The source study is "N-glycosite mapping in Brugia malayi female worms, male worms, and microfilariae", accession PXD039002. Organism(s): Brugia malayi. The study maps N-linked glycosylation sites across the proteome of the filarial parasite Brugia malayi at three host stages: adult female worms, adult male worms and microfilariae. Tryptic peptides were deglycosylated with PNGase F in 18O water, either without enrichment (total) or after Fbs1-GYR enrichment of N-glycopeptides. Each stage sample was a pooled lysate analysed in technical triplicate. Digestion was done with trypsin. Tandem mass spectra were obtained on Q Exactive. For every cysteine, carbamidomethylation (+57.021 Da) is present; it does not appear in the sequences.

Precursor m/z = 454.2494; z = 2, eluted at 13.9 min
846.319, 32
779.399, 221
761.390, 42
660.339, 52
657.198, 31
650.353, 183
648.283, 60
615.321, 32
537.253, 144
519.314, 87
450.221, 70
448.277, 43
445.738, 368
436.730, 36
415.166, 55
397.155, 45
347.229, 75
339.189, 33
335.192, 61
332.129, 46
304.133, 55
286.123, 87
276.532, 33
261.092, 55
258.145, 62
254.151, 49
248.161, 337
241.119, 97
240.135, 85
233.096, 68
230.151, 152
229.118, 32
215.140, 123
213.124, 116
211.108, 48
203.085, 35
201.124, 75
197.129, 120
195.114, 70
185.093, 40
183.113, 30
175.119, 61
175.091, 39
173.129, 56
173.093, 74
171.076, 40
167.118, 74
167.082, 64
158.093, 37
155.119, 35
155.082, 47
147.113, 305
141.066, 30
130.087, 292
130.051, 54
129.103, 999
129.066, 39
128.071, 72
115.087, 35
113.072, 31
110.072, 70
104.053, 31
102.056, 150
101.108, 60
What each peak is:
- y1 +K, 147.113
- y2 +T, 248.161
- y3 +V, 347.229
- y4 +T, 448.277
- y5 +A, 519.314
- y6 +M, 650.353
- y7 +E, 779.399
- b2 +KE, 258.145
- b6, 660.339
- b7 +T, 761.390
- y1-H2O, 129.103
- y1-NH3, 130.087
- b2-H2O, 240.135
- b2-NH3, 241.119
- a1, 101.108
- a2, 230.151
- parent-NH3++, 445.738
- internal-AT-H2O, 155.082
- internal-AT, 173.093
- internal-TV-CO, 173.129
- internal-MA-CO, 175.091
- internal-TV-H2O, 183.113
- internal-TV, 201.124
- internal-MA, 203.085
- internal-EM-CO, 233.096
- internal-EM, 261.092
- internal-MAT-H2O, 286.123
- internal-MAT, 304.133
- internal-EMA, 332.129
- immonium E, 102.056
- immonium M, 104.053
Top candidate: KEMATVTK
P(correct): 99%
Formula: C38H70N10O13S; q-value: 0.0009; Precursor neutral mass: 906.484 Da; Specificity: one end was not made by the enzyme